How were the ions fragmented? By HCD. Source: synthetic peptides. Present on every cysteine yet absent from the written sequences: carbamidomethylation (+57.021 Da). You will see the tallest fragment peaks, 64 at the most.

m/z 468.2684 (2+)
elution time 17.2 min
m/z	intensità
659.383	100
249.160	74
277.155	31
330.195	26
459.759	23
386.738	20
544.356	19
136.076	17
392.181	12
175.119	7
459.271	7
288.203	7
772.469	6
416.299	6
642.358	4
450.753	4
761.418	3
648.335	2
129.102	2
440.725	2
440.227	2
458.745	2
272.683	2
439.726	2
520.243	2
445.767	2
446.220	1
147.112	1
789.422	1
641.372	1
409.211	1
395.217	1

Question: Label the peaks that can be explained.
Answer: 136.076 [Y immonium], 175.119 [y1], 249.160 [a2], 272.683 [y4^2+], 277.155 [b2], 288.203 [y2], 330.195 [y5^2+], 386.738 [y6^2+], 392.181 [b3], 416.299 [y3], 459.759 [p-NH3^2+], 520.243 [b4], 544.356 [y4], 641.372 [y5-H2O], 642.358 [y5-NH3], 648.335 [b5], 659.383 [y5], 761.418 [b6], 772.469 [y6]

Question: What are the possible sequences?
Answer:
#1 YIDQKLR (confidence 99%)